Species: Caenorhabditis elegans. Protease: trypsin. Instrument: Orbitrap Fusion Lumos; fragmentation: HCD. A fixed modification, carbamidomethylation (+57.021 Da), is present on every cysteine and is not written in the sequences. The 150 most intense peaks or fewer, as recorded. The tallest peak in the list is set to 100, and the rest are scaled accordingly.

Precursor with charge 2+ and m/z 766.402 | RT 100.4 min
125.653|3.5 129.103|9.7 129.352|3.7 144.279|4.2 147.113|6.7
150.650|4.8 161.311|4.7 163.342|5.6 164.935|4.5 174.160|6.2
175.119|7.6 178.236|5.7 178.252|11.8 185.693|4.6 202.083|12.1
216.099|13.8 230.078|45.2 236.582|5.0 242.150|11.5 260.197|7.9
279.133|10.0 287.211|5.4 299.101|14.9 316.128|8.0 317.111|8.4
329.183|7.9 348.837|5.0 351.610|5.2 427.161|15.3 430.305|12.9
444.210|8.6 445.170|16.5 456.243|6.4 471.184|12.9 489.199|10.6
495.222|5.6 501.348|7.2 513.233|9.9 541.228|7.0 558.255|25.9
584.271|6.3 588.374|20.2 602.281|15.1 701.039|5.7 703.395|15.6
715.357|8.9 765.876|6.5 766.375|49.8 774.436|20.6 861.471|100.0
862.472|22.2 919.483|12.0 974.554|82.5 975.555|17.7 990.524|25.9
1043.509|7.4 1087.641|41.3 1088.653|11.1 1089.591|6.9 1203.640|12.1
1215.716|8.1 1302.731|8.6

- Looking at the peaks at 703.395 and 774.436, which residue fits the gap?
  The step is 71.041; alanine (A) has residue mass 71.037 and matches it.

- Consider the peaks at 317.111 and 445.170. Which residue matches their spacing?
  It works out to 128.059, which fits glutamine (Q) (residue mass 128.059).

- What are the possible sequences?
  1. NDSQLISADSAGIIK 0.99

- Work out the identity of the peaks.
  129.103 y1-H2O, 147.113 y1, 202.083 a2, 216.099 int(SQ), 230.078 b2, 242.150 int(QL), 260.197 y2, 299.101 b3-H2O, 317.111 b3, 329.183 int(SQL), 427.161 b4-H2O, 430.305 y4, 444.210 int(DSQL), 445.170 b4, 541.228 b5-NH3, 558.255 b5, 588.374 y6, 703.395 y7, 774.436 y8, 861.471 y9, 862.472 y9 M+1, 974.554 y10, 975.555 y10 M+1, 1087.641 y11, 1088.653 y11 M+1, 1302.731 y13

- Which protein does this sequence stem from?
  U3 small nucleolar RNA-associated protein 13 C-terminal domain-containing protein (CELE_Y53C12B.1, O18215), residues 576 to 590.

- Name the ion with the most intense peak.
  m/z 861.471 = y9; the last 9 residues (SADSAGIIK), charge 1+.

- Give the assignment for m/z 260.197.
  m/z 260.197 is y2: the last 2 residues (IK), charge 1+.

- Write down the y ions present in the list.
  y1, y2, y4, y6, y7, y8, y9, y10, y11 and y13.